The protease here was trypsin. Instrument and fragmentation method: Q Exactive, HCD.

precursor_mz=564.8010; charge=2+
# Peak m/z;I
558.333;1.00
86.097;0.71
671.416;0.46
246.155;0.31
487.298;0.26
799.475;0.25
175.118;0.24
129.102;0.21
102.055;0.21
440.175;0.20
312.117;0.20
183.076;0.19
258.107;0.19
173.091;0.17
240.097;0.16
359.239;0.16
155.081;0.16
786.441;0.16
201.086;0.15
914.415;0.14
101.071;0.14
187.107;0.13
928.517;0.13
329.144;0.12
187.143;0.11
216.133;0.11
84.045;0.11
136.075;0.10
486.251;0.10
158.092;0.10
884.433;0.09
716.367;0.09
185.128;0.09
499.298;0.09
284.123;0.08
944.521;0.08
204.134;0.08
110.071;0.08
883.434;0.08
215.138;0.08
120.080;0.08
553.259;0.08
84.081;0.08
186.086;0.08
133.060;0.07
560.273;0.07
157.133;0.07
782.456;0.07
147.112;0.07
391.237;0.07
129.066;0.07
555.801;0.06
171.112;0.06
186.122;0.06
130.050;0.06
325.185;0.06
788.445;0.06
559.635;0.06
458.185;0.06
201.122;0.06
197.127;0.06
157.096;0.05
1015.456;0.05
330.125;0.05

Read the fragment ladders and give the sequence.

Precursor at m/z 564.8010 and 2+, hence neutral mass 1127.587 Da.

The y series is read from the C-terminus and starts from water plus a proton (19.018):
y1 175.118: +156.100 = R
y2 246.155: +71.037 = A
y3 359.239: +113.084 = L/I
y4 487.298: +128.059 = Q
y5 558.333: +71.035 = A
y6 671.416: +113.083 = L/I
From the last y ion to the intact peptide (MH+): 457.18 = a stretch of undetermined residues

b series | from N-terminus | start H+ (1.007):
b ion 329.144: +328.137 = a stretch of undetermined residues
b ion 458.185: +129.041 = E

From these steps alone: [328.137]ELAQLAR. L is written for L/I.

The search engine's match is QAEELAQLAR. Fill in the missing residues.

328.137: QAE, 328.138 by calculation
Its calculated mass is 1127.593 Da, and the precursor gives 1127.587.

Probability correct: 0.99
Peak annotations: 558.333 = y5, 86.097 = Imm-L/I, 671.416 = y6, 246.155 = y2, 487.298 = y4, 175.118 = y1, 102.055 = Imm-E, 440.175 = b4-18, 312.117 = b3-17, 183.076 = b2-17, 173.091 = AE-28 internal, 359.239 = y3, 201.086 = AE internal, 101.071 = a1, 329.144 = b3, 84.045 = Imm-E-18, 158.092 = y1-17, 185.128 = LA internal, 553.259 = b5-18, 157.133 = LA-28 internal, 555.801 = precursor-18^2, 458.185 = b4, 330.125 = AEE internal